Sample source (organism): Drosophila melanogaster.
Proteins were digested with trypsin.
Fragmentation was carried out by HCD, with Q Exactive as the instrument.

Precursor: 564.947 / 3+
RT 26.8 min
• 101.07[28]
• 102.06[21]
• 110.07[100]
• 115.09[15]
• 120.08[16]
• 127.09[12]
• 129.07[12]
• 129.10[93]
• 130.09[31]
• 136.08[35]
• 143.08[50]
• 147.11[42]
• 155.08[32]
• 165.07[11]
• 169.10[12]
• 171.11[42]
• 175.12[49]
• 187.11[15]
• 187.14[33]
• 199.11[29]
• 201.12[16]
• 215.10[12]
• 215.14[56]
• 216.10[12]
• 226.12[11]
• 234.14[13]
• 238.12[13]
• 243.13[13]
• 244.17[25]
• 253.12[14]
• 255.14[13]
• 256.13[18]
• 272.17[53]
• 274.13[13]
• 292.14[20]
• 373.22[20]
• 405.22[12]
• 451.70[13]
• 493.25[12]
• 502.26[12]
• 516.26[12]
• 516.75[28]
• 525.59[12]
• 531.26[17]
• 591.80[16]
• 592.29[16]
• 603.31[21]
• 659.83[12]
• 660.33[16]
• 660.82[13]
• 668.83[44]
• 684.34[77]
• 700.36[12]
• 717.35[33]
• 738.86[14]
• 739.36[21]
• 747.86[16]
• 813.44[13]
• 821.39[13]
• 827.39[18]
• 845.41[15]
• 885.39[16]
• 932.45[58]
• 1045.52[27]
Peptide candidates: {"TPGTPGHLSQNTETPR": "99%"}
Molecular formula: C70H113N23O26 | Monoisotopic mass: 1691.8227 Da | Cleavages seen: 14 of 15 | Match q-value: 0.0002 | Precursor neutral mass: 1691.819 Da
Assigned peaks: y1 175.12 | y2 272.17 | y3 373.22 | y4 502.26 | y5 603.31 | y6 717.35 | y7 845.41 | y8 932.45 | y9 1045.52 | y10^2 591.80 | y12^2 668.83 | y14^2 747.86 | y15^3 531.26 | b2 199.11 | b3 256.13 | y2-NH3 255.14 | y7-H2O 827.39 | y12-H2O^2 659.83 | y14-H2O^2 738.86 | y14-NH3^2 739.36 | b3-H2O 238.12 | a2 171.11 | internal PG-CO 127.09 | internal PG 155.08 | internal LS 201.12 | internal SQ 216.10 | internal PGH 292.14 | internal PGHL 405.22 | imm Q 101.07 | imm E 102.06 | imm H 110.07 | y10^2+i 592.29 | y12-H2O^2+i 660.33